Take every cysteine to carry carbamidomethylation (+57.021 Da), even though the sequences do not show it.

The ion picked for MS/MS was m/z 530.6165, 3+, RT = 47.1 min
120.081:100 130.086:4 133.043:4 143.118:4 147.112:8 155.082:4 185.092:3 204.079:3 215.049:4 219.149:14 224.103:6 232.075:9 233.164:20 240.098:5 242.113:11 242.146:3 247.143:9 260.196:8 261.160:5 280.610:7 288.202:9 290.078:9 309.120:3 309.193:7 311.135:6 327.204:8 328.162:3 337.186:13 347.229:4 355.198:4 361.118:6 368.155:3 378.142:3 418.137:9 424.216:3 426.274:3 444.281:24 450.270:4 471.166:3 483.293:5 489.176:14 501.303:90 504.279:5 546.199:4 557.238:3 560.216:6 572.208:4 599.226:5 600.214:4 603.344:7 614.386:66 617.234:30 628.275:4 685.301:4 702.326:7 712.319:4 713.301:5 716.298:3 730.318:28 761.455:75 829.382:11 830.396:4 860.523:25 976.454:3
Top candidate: ACEQAGIVFIGPSIK 0.99
Elemental formula: C71H116N18O21S
Monoisotopic mass: 1588.8283 Da
Mass error: -0.4 ppm
Matched intensity: 83%
Bond coverage: 13 of 14
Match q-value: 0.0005
From protein: Biotin carboxylase (lpg1829, Q5ZUG9)
Organism: Legionella pneumophila
Residues whose order the peaks leave open: A1-C2
Fragment annotation:
147.112 → y1
260.196 → y2
347.229 → y3
444.281 → y4
501.303 → y5
614.386 → y6
761.455 → y7
860.523 → y8
232.075 → b2
361.118 → b3
489.176 → b4
560.216 → b5
617.234 → b6
730.318 → b7
829.382 → b8
976.454 → b9
130.086 → y1-NH3
426.274 → y4-H2O
483.293 → y5-H2O
242.146 → y5-H2O(2+)
471.166 → b4-H2O
599.226 → b6-H2O
204.079 → a2
702.326 → a7
155.082 → internal-GP
185.092 → internal-PS
219.149 → internal-VF-CO
224.103 → internal-GPS-H2O
233.164 → internal-FI-CO
242.113 → internal-GPS
247.143 → internal-VF
261.160 → internal-FI
290.078 → internal-CE
355.198 → internal-IGPS
418.137 → internal-CEQ
120.081 → immonium F
133.043 → immonium C(cam)

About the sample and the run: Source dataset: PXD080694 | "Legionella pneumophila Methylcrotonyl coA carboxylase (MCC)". Organisms in this study: Legionella pneumophila subsp. pneumophila and Legionella pneumophila subsp. pneumophila str. Philadelphia 1. Conditions of this sample: strain: Philadelphia 1 (ATCC 33152); extract: StrepXT affinity purification, SDS-PAGE gel band. Digestion of the proteins employed trypsin. Mass spectrometer used: Orbitrap Exploris 240.